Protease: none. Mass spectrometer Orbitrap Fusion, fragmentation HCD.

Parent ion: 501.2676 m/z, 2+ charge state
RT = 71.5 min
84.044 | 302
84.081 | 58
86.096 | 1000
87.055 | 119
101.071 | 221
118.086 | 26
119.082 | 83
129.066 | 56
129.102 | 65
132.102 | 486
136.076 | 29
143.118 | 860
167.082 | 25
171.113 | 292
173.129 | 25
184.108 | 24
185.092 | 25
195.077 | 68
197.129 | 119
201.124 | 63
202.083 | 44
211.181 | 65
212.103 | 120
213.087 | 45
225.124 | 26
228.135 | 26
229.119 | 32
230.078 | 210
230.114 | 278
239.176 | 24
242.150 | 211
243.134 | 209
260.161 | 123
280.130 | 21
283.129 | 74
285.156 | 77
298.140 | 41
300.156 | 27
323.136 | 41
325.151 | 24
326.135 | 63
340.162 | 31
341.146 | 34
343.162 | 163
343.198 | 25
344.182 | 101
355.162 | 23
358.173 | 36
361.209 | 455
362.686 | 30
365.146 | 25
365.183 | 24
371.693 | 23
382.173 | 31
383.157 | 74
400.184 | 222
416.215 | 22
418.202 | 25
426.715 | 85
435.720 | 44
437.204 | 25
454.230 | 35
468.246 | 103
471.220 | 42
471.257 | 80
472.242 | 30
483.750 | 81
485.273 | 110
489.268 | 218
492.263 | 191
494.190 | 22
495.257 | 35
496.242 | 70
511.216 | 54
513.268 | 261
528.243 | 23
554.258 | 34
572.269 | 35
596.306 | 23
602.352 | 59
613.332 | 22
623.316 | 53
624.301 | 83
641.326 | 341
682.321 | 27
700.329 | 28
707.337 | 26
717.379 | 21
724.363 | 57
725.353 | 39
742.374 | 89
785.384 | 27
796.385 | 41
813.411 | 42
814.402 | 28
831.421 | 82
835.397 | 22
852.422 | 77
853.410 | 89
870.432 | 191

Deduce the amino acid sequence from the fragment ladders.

The uncharged mass of the precursor at m/z 501.2676 (2+) is 1000.521 Da.

The y series goes from the C-terminus, and its starting value is water plus a proton (19.018):
y1 132.102: +113.084 = L/I
y2 260.161: +128.059 = Q
y3 361.209: +101.048 = T
y4 489.268: +128.059 = Q
y5 602.352: +113.084 = L/I
y6 717.379: +115.027 = D
y7 831.421: +114.042 = N
MH+ minus the last y ion: 170.11 = tentatively A + V, or G + L/I, order unknown

b-ion series, N-terminus onward, starting at 1.007 (a proton):
b2 171.113: +170.106 = tentatively A + V, or G + L/I, order unknown
b3 285.156: +114.043 = N
b4 400.184: +115.028 = D
b5 513.268: +113.084 = L/I
b6 641.326: +128.058 = Q
b7 742.374: +101.048 = T
b8 870.432: +128.058 = Q
Whole peptide (MH+, less water) minus the last b ion: 113.09 = L/I

What the steps support is [gap 170.106]NDLQTQL; they leave the rest open. Read L as L or I.

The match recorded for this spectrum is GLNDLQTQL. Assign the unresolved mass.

170.106: GL, 170.106 by calculation
Total: 1000.519 Da calculated, 1000.521 Da from the precursor.

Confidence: secure
Interpreted peaks: imm(Q-NH3) at 84.044, imm(L/I) at 86.096, imm(N) at 87.055, imm(Q) at 101.071, y1 at 132.102, a2 at 143.118, b2 at 171.113, internal DL-CO at 201.124, internal ND-CO at 202.083, internal QT-H2O at 212.103, internal LN at 228.135, internal DL at 229.119, internal ND at 230.078, internal QT at 230.114, y2-H2O at 242.150, y2-NH3 at 243.134, y2 at 260.161, b3 at 285.156, internal QTQ-H2O at 340.162, internal LND at 343.162, y3-H2O at 343.198, y3-NH3 at 344.182, internal QTQ at 358.173, y3 at 361.209, b4-H2O at 382.173, b4-NH3 at 383.157, b4 at 400.184, internal NDLQ at 471.220, y4-H2O at 471.257, y4-NH3 at 472.242, a5 at 485.273, y4 at 489.268, parent-H2O++ at 492.263, b5-H2O at 495.257, b5-NH3 at 496.242, b5 at 513.268, y5 at 602.352, a6 at 613.332, b6-H2O at 623.316, b6-NH3 at 624.301, b6 at 641.326, y6 at 717.379, b7-H2O at 724.363, b7-NH3 at 725.353, b7 at 742.374, y7-H2O at 813.411, y7-NH3 at 814.402, y7 at 831.421, b8-H2O at 852.422, b8-NH3 at 853.410, b8 at 870.432